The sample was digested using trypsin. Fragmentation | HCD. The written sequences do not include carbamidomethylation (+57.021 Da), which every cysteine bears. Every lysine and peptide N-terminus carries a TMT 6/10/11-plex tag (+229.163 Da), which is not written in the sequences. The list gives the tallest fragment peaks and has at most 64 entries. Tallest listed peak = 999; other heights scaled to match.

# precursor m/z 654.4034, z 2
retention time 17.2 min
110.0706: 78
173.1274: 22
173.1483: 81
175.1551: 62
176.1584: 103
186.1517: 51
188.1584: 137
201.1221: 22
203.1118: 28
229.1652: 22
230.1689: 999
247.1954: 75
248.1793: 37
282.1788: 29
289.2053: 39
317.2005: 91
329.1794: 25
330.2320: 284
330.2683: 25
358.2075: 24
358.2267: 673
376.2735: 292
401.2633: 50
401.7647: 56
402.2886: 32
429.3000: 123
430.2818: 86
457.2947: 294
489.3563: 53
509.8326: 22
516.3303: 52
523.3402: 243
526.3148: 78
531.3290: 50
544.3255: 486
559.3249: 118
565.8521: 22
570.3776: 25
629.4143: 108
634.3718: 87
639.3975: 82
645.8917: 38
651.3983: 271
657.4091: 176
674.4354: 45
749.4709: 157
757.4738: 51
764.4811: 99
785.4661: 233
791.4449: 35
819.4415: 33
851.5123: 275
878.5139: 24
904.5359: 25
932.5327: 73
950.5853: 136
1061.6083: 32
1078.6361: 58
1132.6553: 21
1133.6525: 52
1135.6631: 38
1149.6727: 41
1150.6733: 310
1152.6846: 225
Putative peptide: QVSIQFK (confidence 99%)
PTMs: only the fixed ones; Mass error: -7.0 ppm; Share of listed intensity explained: 68%; Cleavages seen: 6 of 6; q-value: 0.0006; Stretches of unproven order: none
Assigned peaks:
110.0706: 78 ?
173.1274: 22 internal SI-CO
173.1483: 81 ?
175.1551: 62 ?
176.1584: 103 ?
186.1517: 51 ?
188.1584: 137 ?
201.1221: 22 internal SI
203.1118: 28 ?
229.1652: 22 ?
230.1689: 999 cleaved tag
247.1954: 75 ?
248.1793: 37 ?
282.1788: 29 ?
289.2053: 39 ?
317.2005: 91 ?
329.1794: 25 internal SIQ
330.2320: 284 a1
330.2683: 25 ?
358.2075: 24 ?
358.2267: 673 b1
376.2735: 292 y1
401.2633: 50 ?
401.7647: 56 ?
402.2886: 32 ?
429.3000: 123 a2
430.2818: 86 ?
457.2947: 294 b2
489.3563: 53 ?
509.8326: 22 ?
516.3303: 52 a3
523.3402: 243 y2
526.3148: 78 b3-H2O
531.3290: 50 ?
544.3255: 486 b3
559.3249: 118 ?
565.8521: 22 ?
570.3776: 25 ?
629.4143: 108 a4
634.3718: 87 y3-NH3
639.3975: 82 b4-H2O
645.8917: 38 prec-NH3 2+
651.3983: 271 y3
657.4091: 176 b4
674.4354: 45 ?
749.4709: 157 ?
757.4738: 51 a5
764.4811: 99 y4
785.4661: 233 b5
791.4449: 35 ?
819.4415: 33 ?
851.5123: 275 y5
878.5139: 24 ?
904.5359: 25 a6
932.5327: 73 b6
950.5853: 136 y6
1061.6083: 32 ?
1078.6361: 58 ?
1132.6553: 21 ?
1133.6525: 52 ?
1135.6631: 38 ?
1149.6727: 41 ?
1150.6733: 310 ?
1152.6846: 225 ?